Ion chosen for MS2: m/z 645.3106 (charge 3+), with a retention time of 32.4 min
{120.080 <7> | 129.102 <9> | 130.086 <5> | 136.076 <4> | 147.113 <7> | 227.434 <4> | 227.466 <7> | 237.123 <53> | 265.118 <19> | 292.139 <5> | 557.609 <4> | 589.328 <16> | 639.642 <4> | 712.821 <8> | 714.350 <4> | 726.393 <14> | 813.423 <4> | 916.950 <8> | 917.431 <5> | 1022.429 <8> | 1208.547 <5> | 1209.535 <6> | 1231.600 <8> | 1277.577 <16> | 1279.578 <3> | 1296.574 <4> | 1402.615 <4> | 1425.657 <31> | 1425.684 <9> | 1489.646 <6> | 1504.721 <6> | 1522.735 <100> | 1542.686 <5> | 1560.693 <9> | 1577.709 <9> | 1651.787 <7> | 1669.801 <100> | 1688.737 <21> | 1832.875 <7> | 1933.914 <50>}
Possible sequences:
- TYFPH[+57.0215]FDVSHGSAQVKG: 35%
- another sequence or form: 65%
Explained peaks:
{120.080 <7> [imm. F] | 129.102 <9> [unassigned] | 130.086 <5> [unassigned] | 136.076 <4> [imm. Y] | 147.113 <7> [unassigned] | 227.434 <4> [unassigned] | 227.466 <7> [unassigned] | 237.123 <53> [a2] | 265.118 <19> [b2] | 292.139 <5> [internal PH[+57.0215]] | 557.609 <4> [unassigned] | 589.328 <16> [y6] | 639.642 <4> [unassigned] | 712.821 <8> [unassigned] | 714.350 <4> [unassigned] | 726.393 <14> [unassigned] | 813.423 <4> [unassigned] | 916.950 <8> [unassigned] | 917.431 <5> [unassigned] | 1022.429 <8> [unassigned] | 1208.547 <5> [unassigned] | 1209.535 <6> [unassigned] | 1231.600 <8> [y12] | 1277.577 <16> [unassigned] | 1279.578 <3> [unassigned] | 1296.574 <4> [unassigned] | 1402.615 <4> [unassigned] | 1425.657 <31> [unassigned] | 1425.684 <9> [y13] | 1489.646 <6> [unassigned] | 1504.721 <6> [y14-H2O] | 1522.735 <100> [y14] | 1542.686 <5> [unassigned] | 1560.693 <9> [unassigned] | 1577.709 <9> [unassigned] | 1651.787 <7> [y15-H2O] | 1669.801 <100> [y15] | 1688.737 <21> [unassigned] | 1832.875 <7> [y16] | 1933.914 <50> [precursor]}

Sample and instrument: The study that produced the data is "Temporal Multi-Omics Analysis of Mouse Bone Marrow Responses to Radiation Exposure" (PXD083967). Source organism: Mus musculus. The enzyme used for digestion was trypsin.